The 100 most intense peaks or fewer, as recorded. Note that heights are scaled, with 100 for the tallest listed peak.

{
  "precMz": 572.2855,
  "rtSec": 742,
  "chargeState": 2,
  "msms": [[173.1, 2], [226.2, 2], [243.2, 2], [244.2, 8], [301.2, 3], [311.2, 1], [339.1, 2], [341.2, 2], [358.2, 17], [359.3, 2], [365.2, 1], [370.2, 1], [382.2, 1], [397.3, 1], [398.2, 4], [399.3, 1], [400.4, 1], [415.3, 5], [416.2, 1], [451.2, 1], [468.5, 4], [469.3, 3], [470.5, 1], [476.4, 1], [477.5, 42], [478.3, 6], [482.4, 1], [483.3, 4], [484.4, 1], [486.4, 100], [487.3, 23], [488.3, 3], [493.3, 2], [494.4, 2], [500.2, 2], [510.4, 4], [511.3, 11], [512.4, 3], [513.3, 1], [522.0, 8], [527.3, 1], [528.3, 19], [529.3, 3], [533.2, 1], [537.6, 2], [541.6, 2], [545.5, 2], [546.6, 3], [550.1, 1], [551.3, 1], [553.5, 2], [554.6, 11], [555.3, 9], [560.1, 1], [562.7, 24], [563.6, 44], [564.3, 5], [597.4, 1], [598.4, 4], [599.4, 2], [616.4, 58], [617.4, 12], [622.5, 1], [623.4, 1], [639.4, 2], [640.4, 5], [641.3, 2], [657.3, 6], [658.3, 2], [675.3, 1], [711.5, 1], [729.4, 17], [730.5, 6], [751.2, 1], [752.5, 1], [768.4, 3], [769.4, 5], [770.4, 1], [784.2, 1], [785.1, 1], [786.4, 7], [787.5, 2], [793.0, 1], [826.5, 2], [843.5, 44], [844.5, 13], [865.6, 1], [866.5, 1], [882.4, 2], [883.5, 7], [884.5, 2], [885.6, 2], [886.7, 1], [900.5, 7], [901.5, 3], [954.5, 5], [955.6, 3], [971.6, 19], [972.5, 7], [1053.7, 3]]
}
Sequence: TAQNLEENPK (very high, 99%)
PTMs: none
Molecular formula: C47H78N14O19
Explained intensity: 82%
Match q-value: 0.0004
Marked peaks: 173.1 (b_2); 244.2 (y_2); 301.2 (b_3); 341.2 (y_3-NH3); 358.2 (y_3); 359.3 (y_3 iso1); 398.2 (b_4-NH3); 399.3 (b_4-NH3 iso1); 415.3 (b_4); 416.2 (b_4 iso1); 477.5 (y_8-H2O++); 486.4 (y_8++); 487.3 (y_4); 488.3 (y_4 iso1); 510.4 (b_5-H2O); 511.3 (b_5-NH3); 512.4 (b_5-NH3 iso1); 522.0 (y_9++); 528.3 (b_5); 529.3 (b_5 iso1); 563.6 (p-H2O++); 598.4 (y_5-H2O); 599.4 (y_5-H2O iso1); 616.4 (y_5); 617.4 (y_5 iso1); 639.4 (b_6-H2O); 640.4 (b_6-NH3); 641.3 (b_6-NH3 iso1); 657.3 (b_6); 658.3 (b_6 iso1); 729.4 (y_6); 730.5 (y_6 iso1); 768.4 (b_7-H2O); 769.4 (b_7-NH3); 770.4 (b_7-NH3 iso1); 786.4 (b_7); 787.5 (b_7 iso1); 843.5 (y_7); 844.5 (y_7 iso1); 882.4 (b_8-H2O); 883.5 (b_8-NH3); 884.5 (b_8-NH3 iso1); 900.5 (b_8); 901.5 (b_8 iso1); 954.5 (y_8-NH3); 955.6 (y_8-NH3 iso1); 971.6 (y_8); 972.5 (y_8 iso1)

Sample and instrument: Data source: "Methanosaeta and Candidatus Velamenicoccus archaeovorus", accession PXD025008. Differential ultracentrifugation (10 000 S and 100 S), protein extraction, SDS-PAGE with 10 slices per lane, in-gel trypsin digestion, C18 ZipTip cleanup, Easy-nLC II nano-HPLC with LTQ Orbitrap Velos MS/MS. Conditions of this sample: run type: fraction series; organism: Methanosaeta and Candidatus Velamenicoccus archaeovorus (enrichment culture); material: cells; medium: methanogenic medium with limonene as carbon source; fraction: gel slice 10. Protein cleavage by trypsin. Instrument used: LTQ Orbitrap Velos. Fragmentation used: CID. The fragment scans are low resolution (about ±0.5 m/z).